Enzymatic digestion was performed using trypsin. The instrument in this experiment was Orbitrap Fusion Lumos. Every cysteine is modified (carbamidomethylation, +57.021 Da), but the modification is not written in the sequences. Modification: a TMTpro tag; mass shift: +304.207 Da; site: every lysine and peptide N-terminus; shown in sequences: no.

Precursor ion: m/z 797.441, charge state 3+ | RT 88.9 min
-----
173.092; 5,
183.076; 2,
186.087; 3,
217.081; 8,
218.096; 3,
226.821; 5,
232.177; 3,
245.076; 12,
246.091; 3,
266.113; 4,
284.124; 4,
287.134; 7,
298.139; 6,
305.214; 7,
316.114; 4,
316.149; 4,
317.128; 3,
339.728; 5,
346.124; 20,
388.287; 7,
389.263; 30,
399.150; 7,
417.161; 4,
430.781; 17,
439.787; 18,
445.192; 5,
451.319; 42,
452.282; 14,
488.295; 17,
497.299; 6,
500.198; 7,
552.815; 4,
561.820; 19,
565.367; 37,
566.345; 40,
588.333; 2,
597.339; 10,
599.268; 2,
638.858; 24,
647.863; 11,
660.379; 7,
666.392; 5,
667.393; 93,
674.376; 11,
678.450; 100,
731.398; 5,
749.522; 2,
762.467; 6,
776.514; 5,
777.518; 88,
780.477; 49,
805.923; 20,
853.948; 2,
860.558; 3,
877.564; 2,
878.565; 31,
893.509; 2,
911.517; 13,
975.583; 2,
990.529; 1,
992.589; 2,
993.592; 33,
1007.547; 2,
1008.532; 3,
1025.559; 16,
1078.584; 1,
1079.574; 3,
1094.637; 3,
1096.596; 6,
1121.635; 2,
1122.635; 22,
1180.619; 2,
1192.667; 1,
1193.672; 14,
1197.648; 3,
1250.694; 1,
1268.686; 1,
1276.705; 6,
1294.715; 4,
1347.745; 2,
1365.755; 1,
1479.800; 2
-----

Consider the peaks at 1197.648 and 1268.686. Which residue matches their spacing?
A residue mass of 71.037, that of alanine (A), matches the observed gap of 71.038.

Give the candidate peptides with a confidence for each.
FLIVTDEATANMLTDK
Match confidence: 99%

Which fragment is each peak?
173.092 internal AT | 186.087 internal AN | 217.081 internal TD | 218.096 internal NM-CO | 245.076 internal DE | 246.091 internal NM | 287.134 internal TAN | 298.139 internal VTD-H2O | 305.214 intact tag | 316.114 internal DEA | 316.149 internal VTD | 317.128 internal ANM | 346.124 internal TDE | 417.161 internal TDEA | 445.192 internal VTDE | 451.319 y1 | 452.282 b1 | 565.367 b2 | 566.345 y2 | 667.393 y3 | 678.450 b3 | 749.522 a4 | 762.467 y4-H2O | 777.518 b4 | 780.477 y4 | 860.558 b5-H2O | 878.565 b5 | 893.509 y5-H2O | 911.517 y5 | 975.583 b6-H2O | 993.592 b6 | 1007.547 y6-H2O | 1008.532 y6-NH3 | 1025.559 y6 | 1078.584 y7-H2O | 1079.574 y7-NH3 | 1094.637 a7 | 1096.596 y7 | 1122.635 b7 | 1180.619 y8-NH3 | 1193.672 b8 | 1197.648 y8 | 1268.686 y9 | 1276.705 b9-H2O | 1294.715 b9 | 1347.745 b10-H2O | 1365.755 b10 | 1479.800 b11

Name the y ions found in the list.
y1, y2, y3, y4, y5, y6, y7, y8 and y9.

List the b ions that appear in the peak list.
b1, b2, b3, b4, b5, b6, b7, b8, b9, b10 and b11.